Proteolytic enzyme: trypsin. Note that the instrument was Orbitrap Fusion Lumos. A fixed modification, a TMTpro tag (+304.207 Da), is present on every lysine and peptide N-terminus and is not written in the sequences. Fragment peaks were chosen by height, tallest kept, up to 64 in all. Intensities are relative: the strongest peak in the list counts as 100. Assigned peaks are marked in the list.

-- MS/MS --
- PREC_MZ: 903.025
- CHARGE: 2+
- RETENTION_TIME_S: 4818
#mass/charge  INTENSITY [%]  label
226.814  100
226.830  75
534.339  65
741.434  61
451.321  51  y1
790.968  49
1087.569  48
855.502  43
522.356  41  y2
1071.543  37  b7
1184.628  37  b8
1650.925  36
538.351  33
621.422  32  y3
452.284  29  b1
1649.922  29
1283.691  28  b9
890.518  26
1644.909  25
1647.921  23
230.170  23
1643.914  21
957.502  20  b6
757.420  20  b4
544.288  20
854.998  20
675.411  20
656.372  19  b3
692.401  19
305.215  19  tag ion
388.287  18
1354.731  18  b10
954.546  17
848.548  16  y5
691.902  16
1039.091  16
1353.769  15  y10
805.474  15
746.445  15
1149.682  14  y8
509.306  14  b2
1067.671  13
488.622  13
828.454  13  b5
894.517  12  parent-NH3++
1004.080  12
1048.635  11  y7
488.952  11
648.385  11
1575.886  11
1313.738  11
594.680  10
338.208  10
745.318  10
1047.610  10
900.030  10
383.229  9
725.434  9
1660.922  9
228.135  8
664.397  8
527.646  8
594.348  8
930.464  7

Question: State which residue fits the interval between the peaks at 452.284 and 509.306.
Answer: The distance between the peaks is 57.022, which fits the residue mass of glycine (G), 57.021.

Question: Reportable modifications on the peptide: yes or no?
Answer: No, nothing to report.

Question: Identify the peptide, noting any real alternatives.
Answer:
1. FGFTAENIVAK	0.99

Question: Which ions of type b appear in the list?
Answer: b1, b2, b3, b4, b5, b6, b7, b8, b9 and b10.

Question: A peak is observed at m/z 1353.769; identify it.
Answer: You are looking at y10 at m/z 1353.769, which corresponds to the last 10 residues (GFTAENIVAK), charge 1+.

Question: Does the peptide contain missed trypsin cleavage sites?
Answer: The peptide contains none.